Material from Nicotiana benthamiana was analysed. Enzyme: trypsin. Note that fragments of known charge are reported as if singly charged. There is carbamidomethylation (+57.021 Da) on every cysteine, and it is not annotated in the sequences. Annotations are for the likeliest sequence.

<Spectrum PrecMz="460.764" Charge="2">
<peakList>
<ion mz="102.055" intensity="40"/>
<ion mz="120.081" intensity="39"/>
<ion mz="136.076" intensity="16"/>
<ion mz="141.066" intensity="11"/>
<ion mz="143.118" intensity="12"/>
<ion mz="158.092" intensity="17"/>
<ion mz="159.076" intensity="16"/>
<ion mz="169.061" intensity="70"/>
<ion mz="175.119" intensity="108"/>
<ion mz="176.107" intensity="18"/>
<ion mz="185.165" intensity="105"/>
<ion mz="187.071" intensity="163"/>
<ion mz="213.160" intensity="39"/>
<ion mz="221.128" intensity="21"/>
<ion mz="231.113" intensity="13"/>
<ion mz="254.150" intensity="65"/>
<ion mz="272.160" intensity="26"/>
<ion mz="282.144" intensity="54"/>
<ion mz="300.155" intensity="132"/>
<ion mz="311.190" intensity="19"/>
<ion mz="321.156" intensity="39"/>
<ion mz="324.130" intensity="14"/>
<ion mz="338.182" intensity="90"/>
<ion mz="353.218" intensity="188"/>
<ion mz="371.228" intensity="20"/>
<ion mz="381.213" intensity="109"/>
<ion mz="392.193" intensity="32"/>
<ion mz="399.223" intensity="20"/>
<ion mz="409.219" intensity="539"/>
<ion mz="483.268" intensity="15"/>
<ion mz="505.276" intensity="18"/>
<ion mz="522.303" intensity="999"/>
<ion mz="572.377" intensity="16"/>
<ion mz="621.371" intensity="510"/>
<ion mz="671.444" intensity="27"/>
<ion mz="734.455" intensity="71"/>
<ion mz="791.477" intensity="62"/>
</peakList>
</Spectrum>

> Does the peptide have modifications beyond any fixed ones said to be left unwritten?
No reportable modification.

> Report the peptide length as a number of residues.
8 residues long.

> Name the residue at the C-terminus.
R, that is, arginine.

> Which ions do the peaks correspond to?
175.119 (y1 +R) | 338.182 (y2 +Y) | 409.219 (y3 +A) | 522.303 (y4 +I) | 621.371 (y5 +V) | 311.190 (y5++) | 734.455 (y6 +L) | 791.477 (y7 +G) | 187.071 (b2 +EG) | 300.155 (b3 +L) | 399.223 (b4 +V) | 158.092 (y1-NH3) | 321.156 (y2-NH3) | 392.193 (y3-NH3) | 505.276 (y4-NH3) | 169.061 (b2-H2O) | 282.144 (b3-H2O) | 381.213 (b4-H2O) | 102.055 (a1) | 159.076 (a2) | 272.160 (a3) | 371.228 (a4) | 185.165 (internal LV-CO) | 213.160 (internal LV) | 136.076 (imm(Y))

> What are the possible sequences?
EGLVIAYR 99%